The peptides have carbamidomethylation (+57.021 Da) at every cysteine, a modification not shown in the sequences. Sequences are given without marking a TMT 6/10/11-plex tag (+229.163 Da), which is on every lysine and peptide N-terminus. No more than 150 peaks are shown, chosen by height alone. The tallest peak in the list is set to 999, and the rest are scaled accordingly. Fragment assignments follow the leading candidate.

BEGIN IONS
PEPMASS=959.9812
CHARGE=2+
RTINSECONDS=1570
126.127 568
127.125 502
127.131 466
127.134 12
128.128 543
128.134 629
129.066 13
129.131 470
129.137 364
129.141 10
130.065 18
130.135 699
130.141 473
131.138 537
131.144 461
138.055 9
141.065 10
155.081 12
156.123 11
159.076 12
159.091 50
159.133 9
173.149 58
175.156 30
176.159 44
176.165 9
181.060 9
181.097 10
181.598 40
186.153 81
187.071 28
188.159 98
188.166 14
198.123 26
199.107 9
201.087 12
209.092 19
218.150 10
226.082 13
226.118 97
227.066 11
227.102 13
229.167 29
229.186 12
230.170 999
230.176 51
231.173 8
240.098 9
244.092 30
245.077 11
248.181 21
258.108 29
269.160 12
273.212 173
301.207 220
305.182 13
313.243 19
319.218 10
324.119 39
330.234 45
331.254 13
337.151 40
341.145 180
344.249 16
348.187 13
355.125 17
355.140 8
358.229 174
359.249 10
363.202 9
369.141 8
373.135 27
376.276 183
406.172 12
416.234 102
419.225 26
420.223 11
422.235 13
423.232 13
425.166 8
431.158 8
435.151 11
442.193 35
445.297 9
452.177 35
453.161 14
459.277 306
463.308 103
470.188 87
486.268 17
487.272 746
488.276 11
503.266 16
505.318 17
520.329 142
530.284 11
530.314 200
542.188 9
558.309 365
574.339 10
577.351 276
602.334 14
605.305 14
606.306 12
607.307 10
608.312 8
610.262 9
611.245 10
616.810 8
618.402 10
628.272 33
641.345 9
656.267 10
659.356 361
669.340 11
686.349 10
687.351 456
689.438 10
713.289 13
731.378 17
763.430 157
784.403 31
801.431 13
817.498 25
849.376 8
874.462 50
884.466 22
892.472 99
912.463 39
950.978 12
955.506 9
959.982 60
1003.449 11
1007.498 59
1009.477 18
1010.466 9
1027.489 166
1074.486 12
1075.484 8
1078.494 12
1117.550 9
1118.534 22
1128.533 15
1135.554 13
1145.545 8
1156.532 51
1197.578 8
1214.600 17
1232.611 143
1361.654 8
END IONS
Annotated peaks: y1 +K 376.276 | y2 +S 463.308 | y3 +G 520.329 | y4 +G 577.351 | y5 +W 763.430 | y6 +E 892.472 | y7 +D 1007.498 | y8 +Q 1135.554 | y9 +P 1232.611 | y9(2+) 616.810 | y10 +E 1361.654 | b1 +A 301.207 | b2 +G 358.229 | b3 +E 487.272 | b4 +A 558.309 | b5 +E 687.351 | b6 +P 784.403 | b7 +Q 912.463 | b8 +D 1027.489 | b9 +E 1156.532 | y1-NH3 359.249 | y2-H2O 445.297 | y6-H2O 874.462 | y8-H2O 1117.550 | y8-NH3 1118.534 | y9-H2O 1214.600 | b5-H2O 669.340 | b8-H2O 1009.477 | b8-NH3 1010.466 | a1 273.212 | a2 330.234 | a3 459.277 | a4 530.314 | a5 659.356 | a7 884.466 | a9 1128.533 | p-H2O(2+) 950.978 | p(2+) 959.982 | int(GE-CO) 159.076 | int(GE) 187.071 | int(PQ-CO) 198.123 | int(EP-CO) 199.107 | int(EA) 201.087 | int(EP-H2O) 209.092 | int(PQ) 226.118 | int(DE-H2O) 227.066 | int(EP) 227.102 | int(GEA-H2O) 240.098 | int(QD) 244.092 | int(DE) 245.077 | int(GEA) 258.108 | int(PQD) 341.145 | int(QDE-H2O) 355.125 | int(QDE) 373.135 | int(DEW) 431.158 | int(EPQD) 470.188 | int(PQDEW) 656.267 | int(PQDEWG) 713.289 | imm(W) 159.091 | intact tag 230.170 | tag reporter 126.127 | tag reporter 127.125 | tag reporter 127.131 | tag reporter 127.134 | tag reporter 128.128 | tag reporter 128.134 | tag reporter 129.131 | tag reporter 129.137 | tag reporter 129.141 | tag reporter 130.135 | tag reporter 130.141 | tag reporter 131.138 | tag reporter 131.144 | intact tag M+1 231.173 | b3 M+1 488.276
Peptide call: AGEAEPQDEWGGSK (99%)
Theoretical neutral mass: 1917.9474 Da
Intensity explained: 89%
Bond coverage: 13 of 13
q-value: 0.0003
Protein's organism: Rattus norvegicus
Precursor neutral mass: 1917.948 Da
Stretches of unproven order: none
Likely interfering peptide: ADSVEQQDGAALEK, 2+, precursor 960.01. Ions: b2 416.234 | b3 503.266 | y2 505.318 | b4 602.334 | y3 618.402 | y4 689.438 | b5 731.378 | y6 817.498

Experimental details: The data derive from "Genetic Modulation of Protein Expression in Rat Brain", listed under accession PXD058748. Biological source: Rattus norvegicus. Protease used: trypsin. Recorded with HCD fragmentation (instrument: Orbitrap Fusion).